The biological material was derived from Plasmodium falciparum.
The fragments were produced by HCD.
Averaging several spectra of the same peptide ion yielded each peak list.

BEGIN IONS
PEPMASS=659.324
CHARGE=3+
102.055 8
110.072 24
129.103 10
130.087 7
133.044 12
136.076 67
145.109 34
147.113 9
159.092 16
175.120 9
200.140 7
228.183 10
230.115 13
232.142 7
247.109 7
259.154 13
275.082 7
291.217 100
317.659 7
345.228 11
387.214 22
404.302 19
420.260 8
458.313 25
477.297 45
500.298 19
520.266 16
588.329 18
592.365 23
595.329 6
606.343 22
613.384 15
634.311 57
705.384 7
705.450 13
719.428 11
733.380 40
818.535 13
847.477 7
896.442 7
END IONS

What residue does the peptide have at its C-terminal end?
K, lysine.

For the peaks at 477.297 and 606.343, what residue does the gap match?
Gap 129.046: glutamate (E), residue mass 129.043.

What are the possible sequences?
#1 (itraq4)-FNNNVYSC(cam)NIEWK(itraq4) (0.99)

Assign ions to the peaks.
102.055 -> imm E, 133.044 -> imm C(cam), 136.076 -> imm Y, 145.109 -> cleaved tag, 159.092 -> imm W, 275.082 -> int(C(cam)N), 291.217 -> y1+, 477.297 -> y2+, 520.266 -> b3+, 588.329 -> y3-H2O+, 606.343 -> y3+, 634.311 -> b4+, 705.384 -> a5+, 719.428 -> y4+, 733.380 -> b5+, 896.442 -> b6+

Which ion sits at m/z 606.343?
m/z: 606.343 | Ion: y3+ | Description: the last 3 residues (EWK), charge 1+